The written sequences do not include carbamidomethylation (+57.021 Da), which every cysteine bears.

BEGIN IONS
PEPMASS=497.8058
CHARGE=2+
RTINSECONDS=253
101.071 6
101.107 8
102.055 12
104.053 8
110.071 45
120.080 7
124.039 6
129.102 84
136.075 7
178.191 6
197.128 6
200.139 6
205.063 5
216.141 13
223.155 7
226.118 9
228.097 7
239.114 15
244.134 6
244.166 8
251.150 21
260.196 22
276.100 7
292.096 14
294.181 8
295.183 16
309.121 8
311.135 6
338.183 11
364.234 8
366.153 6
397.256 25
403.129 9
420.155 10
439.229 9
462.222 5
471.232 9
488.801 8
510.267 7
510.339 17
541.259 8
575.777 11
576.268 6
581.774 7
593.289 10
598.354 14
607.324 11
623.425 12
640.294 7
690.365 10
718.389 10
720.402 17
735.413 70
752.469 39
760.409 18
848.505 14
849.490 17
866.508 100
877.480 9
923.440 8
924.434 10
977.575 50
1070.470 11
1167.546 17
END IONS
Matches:
- KNEILHLK - 0.99
Modifications: none
Molecular formula: C45H79N13O12
Mass error: -0.1 ppm
Bond coverage: 7 of 7
Residues whose order the peaks leave open: none
Annotated peaks: y7+ = 866.508, y1-H2O+ = 129.102, b6+ = 735.413, imm(H) = 110.071, y6+ = 752.469, y3+ = 397.256, y2+ = 260.196, int LH = 251.150, y4+ = 510.339, y7-NH3+ = 849.490, b5+ = 598.354, b7+ = 848.505, y5+ = 623.425, imm(E) = 102.055, b6-NH3+ = 718.389, b2-NH3+ = 226.118, a1+ = 101.107, int ILH = 364.234, parent-H2O++ = 488.801, int LH-CO = 223.155

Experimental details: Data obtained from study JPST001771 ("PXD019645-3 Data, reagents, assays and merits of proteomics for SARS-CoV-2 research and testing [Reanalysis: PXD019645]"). Recorded for this sample: material: cells. Proteolytic enzyme: trypsin. Instrument | Orbitrap Fusion Lumos.